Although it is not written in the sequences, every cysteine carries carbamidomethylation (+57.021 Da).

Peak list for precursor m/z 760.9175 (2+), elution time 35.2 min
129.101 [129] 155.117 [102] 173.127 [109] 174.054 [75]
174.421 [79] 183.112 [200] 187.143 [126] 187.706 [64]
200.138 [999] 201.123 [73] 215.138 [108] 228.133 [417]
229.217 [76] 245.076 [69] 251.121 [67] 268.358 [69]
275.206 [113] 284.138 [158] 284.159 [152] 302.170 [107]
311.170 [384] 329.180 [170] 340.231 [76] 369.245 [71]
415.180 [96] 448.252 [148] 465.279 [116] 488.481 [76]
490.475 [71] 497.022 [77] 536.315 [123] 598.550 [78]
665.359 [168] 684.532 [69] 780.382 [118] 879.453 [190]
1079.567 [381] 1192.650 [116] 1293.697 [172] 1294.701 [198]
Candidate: NITLSIVDEAW(kyn)KK, strong
Chemical formula: C68H113N17O22; Precursor error: -2.7 ppm; Taxon: Flavobacterium johnsoniae; Measured neutral mass: 1519.820 Da
What each peak is:
- 275.21: y2
- 465.28: y3
- 536.32: y4
- 665.36: y5
- 780.38: y6
- 879.45: y7
- 1079.57: y9
- 1192.65: y10
- 1293.70: y11
- 228.13: b2
- 329.18: b3
- 129.10: y1-18
- 448.25: y3-17
- 311.17: b3-18
- 200.14: a2
- 173.13: int(LS-28)
- 183.11: int(LS-18)
- 187.14: int(IT-28)
- 201.12: int(LS)
- 215.14: int(IT)
- 245.08: int(DE)
- 284.16: int(TLS-18)
- 302.17: int(TLS)
- 415.18: int(VDEA)
- 1294.70: y11 M+1

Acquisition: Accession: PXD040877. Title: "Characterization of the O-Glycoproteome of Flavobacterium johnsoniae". The material is from Flavobacterium johnsoniae UW101. Conditions of this sample: strain: UW101; material: soluble fraction; extract: SDS-PAGE gel bands, trypsin digest. The sample was digested using trypsin. The measurements were made on Orbitrap Fusion Lumos.